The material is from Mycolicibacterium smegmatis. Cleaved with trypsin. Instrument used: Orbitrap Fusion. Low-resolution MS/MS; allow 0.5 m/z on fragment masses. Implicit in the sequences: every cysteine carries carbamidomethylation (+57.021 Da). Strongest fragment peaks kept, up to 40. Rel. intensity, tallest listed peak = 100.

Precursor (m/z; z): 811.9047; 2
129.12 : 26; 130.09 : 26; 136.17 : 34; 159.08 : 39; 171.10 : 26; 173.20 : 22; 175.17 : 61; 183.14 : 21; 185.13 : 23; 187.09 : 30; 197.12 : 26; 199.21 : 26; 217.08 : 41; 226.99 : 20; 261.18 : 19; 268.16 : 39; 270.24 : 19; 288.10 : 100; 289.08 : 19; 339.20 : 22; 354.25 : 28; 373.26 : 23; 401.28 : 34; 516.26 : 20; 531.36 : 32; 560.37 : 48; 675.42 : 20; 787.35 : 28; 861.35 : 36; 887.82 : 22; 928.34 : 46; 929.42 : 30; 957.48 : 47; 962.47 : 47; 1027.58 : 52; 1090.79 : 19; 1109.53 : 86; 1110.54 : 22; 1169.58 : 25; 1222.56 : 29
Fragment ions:
* 175.17 = y1
* 199.21 = b2-H2O
* 217.08 = b2
* 270.24 = b3-H2O
* 288.10 = b3
* 373.26 = a4
* 401.28 = b4
* 560.37 = y6
* 675.42 = y7
* 787.35 = y8-NH3
* 861.35 = y9
* 962.47 = y10
* 1109.53 = y11
* 1110.54 = y11+i
* 1222.56 = y12
ID: TDALIFTGEDGGTAVR (almost certain)
Elemental formula: C69H111N19O26
Explained intensity: 47%
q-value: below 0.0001
From protein: Phosphoglucomutase/phosphomannomutase (MSMEG_1695, A0QT33)
Protein positions: 476-491
Taxon: Mycolicibacterium smegmatis
Stretches of unproven order: T1-D2, G8-E9, G11-V15